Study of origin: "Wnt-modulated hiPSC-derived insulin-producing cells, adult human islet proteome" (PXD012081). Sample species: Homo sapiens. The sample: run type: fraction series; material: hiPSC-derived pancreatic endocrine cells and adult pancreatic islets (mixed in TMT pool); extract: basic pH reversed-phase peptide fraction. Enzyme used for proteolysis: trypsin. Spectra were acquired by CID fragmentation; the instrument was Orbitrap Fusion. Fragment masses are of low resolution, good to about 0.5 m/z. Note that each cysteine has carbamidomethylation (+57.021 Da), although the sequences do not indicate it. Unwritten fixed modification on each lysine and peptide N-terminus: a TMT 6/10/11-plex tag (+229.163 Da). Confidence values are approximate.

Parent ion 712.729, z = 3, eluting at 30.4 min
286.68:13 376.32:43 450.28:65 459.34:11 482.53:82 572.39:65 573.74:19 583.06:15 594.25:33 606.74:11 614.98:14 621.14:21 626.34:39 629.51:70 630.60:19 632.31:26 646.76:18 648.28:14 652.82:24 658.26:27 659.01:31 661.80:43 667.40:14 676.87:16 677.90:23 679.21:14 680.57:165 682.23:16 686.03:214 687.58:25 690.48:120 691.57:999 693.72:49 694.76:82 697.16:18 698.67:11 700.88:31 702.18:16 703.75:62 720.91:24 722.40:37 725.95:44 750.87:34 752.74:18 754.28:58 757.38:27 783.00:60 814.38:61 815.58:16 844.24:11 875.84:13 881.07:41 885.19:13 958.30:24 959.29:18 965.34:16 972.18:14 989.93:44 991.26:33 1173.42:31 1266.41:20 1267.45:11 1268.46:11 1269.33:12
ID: KM(+15.99)NDSNSAGAGGPVK (prob. 99%)
Theoretical neutral mass: 2135.1613 Da
Cleavages seen: 8 of 14
Measured neutral mass: 2135.165 Da
Ions assigned:
* 690.48 = b9^2
* 482.53 = b4^2
* 629.51 = y4
* 572.39 = y3
* 814.38 = y7
* 783.00 = b12^2
* 754.28 = b11^2
* 725.95 = b10^2
* 661.80 = b8^2
* 376.32 = y1
* 881.07 = b14^2
* 626.34 = b7^2
* 757.38 = y6
* 652.82 = b8-H2O^2
* 630.60 = y4 13C
* 815.58 = y7 13C